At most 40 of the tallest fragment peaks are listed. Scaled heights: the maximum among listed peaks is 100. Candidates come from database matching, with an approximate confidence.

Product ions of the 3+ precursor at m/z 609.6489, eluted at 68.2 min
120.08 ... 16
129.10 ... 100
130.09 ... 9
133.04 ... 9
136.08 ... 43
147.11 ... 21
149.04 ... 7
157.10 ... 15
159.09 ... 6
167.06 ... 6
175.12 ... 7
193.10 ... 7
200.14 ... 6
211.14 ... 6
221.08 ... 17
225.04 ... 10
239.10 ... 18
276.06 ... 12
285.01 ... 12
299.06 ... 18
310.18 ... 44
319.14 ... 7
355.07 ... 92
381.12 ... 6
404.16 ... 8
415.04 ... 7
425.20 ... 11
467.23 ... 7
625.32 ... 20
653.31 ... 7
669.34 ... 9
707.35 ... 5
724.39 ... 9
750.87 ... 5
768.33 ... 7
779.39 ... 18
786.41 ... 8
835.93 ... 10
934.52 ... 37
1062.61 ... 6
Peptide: GVLGYC[+57.0215]DKPLVSIDYK 99%
Modified residues: carbamidomethylation on C6 | Chemical formula: C83H131N19O25S | Theoretical neutral mass: 1825.9284 Da | Precursor mass error: -1.9 ppm | Share of listed intensity explained: 59% | Cleavages seen: 11 of 15 | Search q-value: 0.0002
Peak labels: 129.10 a2 | 130.09 y1-NH3 | 133.04 imm(C(cam)) | 136.08 imm(Y) | 147.11 y1 | 157.10 b2 | 211.14 int PL | 276.06 int C[+57.0215]D | 310.18 y2 | 381.12 int GYC[+57.0215] | 404.16 int C[+57.0215]DK | 425.20 y3 | 625.32 y5 | 669.34 y11 2+ | 724.39 y6 | 750.87 y12 2+ | 779.39 y13 2+ | 835.93 y14 2+ | 934.52 y8 | 1062.61 y9

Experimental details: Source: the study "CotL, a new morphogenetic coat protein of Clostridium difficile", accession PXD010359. Source species: Clostridioides difficile 630. Sample conditions: strain: 630; material: spores; extract: total spore proteins, urea 8 M. The proteins underwent trypsin digestion. Spectra from Q Exactive HF, fragmentation method HCD.